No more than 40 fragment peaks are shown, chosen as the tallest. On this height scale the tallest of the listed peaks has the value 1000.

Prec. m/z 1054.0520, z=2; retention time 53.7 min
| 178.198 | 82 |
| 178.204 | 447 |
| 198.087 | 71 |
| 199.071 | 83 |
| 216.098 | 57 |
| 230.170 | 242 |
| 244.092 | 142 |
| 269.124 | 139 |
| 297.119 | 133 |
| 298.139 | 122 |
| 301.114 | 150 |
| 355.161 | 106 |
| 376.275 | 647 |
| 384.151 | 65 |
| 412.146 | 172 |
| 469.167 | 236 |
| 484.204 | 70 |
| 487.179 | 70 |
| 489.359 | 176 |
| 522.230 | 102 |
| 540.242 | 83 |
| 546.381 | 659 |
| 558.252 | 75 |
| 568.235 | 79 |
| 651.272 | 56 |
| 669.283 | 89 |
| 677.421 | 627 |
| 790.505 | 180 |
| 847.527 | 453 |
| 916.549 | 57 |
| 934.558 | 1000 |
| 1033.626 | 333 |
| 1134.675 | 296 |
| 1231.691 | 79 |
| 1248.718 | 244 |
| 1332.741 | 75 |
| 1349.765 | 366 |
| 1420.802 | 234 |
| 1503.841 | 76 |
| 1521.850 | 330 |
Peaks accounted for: y1 376.28, y2 489.36, y3 546.38, y4 677.42, y5 790.51, y6 847.53, y7 934.56, y8 1033.63, y9 1134.68, y10 1248.72, y11 1349.77, y12 1420.80, y13 1521.85, b3 244.09, b6 487.18, y7-18 916.55, y10-17 1231.69, y11-17 1332.74, y13-18 1503.84, b4-18 297.12, b5-18 412.15, b6-18 469.17, b7-18 568.24, b8-18 669.28, a3 216.10, GGAD internal 301.11, cleaved tag 230.17
ID: EGGADGVTATNTVSGLMGLK[TMT6plex]
Certainty: firm
Elemental formula: C85[13C]4H152N23[15N]O32S; Mass error: +3.1 ppm; Bonds covered: 15 of 19; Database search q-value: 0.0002; Precursor neutral mass: 2106.089 Da; Order not shown by the fragments: E1-G3, A4-G6

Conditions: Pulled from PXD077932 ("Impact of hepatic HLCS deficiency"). The sample analysed here came from Mus musculus. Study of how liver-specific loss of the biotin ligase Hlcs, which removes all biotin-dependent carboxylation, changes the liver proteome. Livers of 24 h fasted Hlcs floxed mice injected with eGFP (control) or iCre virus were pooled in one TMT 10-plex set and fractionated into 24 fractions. Conditions of this sample: run type: fraction series; material: liver; genotype: Hlcs floxed; time: 24 h fasted; tmt mix: eGFP-injected control and iCre-injected Hlcs liver knockout; fraction: 2. The enzyme used for digestion was trypsin. Spectra were acquired by HCD fragmentation; the instrument was Orbitrap Fusion Lumos.